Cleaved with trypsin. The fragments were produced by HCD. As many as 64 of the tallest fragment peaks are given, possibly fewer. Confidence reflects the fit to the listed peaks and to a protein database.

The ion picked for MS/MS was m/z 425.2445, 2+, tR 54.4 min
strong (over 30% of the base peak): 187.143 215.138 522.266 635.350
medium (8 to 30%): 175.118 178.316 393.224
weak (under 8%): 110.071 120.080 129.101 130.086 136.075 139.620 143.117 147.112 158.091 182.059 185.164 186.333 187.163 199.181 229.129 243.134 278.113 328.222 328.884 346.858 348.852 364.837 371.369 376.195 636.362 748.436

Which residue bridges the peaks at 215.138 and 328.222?
The observed gap, 113.084, agrees with the residue mass of leucine or isoleucine (L/I), 113.084.

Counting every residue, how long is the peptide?
Length: 7 residues.

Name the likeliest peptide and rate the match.
TLIEFAR [near certain]

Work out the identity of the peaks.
{"imm(F)": 120.080, "y1-NH3": 158.091, "y1": 175.118, "a2": 187.143, "b2": 215.138, "y2-NH3": 229.129, "int IE": 243.134, "b3": 328.222, "y3-NH3": 376.195, "y3": 393.224, "y4": 522.266, "y5": 635.350, "y6": 748.436}

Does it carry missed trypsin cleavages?
Zero missed sites.

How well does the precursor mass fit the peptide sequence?
m/z calculated: 425.2451. Resulting error: -1.4 ppm.

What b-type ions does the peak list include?
b2 and b3.